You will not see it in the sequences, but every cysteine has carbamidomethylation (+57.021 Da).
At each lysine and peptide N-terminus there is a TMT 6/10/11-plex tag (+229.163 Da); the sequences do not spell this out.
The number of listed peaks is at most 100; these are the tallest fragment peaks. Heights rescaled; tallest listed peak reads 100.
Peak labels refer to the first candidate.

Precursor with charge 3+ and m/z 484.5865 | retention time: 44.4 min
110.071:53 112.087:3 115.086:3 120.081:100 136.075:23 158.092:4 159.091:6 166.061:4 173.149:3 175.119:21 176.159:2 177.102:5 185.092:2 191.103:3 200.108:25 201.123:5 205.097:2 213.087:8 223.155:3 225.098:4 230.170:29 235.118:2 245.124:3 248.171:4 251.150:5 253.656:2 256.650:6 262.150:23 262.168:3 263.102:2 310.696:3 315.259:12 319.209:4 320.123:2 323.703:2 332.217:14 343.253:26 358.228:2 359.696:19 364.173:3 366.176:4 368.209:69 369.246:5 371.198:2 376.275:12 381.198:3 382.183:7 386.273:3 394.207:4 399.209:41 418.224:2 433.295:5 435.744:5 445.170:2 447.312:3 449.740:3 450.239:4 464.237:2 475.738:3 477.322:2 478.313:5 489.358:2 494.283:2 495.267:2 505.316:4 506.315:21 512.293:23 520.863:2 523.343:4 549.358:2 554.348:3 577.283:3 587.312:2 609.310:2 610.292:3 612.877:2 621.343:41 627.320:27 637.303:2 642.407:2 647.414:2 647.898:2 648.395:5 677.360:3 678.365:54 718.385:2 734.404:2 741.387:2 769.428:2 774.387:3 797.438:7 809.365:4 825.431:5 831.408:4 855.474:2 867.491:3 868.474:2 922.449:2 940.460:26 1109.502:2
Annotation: Imm-H 110.071, Imm-R-17 112.087, Imm-F 120.081, Imm-Y 136.075, y1-17 158.092, y1 175.119, internal-GF-28 177.102, y3-18^2 191.103, y3^2 200.108, internal-GF 205.097, internal-IH-28 223.155, internal-HS 225.098, whole tag 230.170, y2-17 245.124, internal-IH 251.150, y4^2 256.650, y2 262.150, internal-FD 263.102, a1 315.259, internal-DGF 320.123, b1 343.253, internal-DIH 366.176, y3-18 381.198, y3-17 382.183, y3 399.209, y4-18 494.283, y4-17 495.267, b2 506.315, y4 512.293, y5-18 609.310, y5-17 610.292, b3 621.343, y5 627.320, b4 678.365, y6 774.387, a5 797.438, b5 825.431, y7 831.408, b6-18 922.449, b6 940.460, y9 1109.502
Sequence: IYDGFDIHSR - 99%
Order not shown by the fragments: none

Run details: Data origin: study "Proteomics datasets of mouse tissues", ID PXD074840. The sample was obtained from Mus musculus. Conditions of this sample: strain: C57BL/6N; sex: male and female mixed in TMT set. The protease here was trypsin. For these measurements the instrument was Orbitrap Exploris 240 and fragmentation was done by HCD.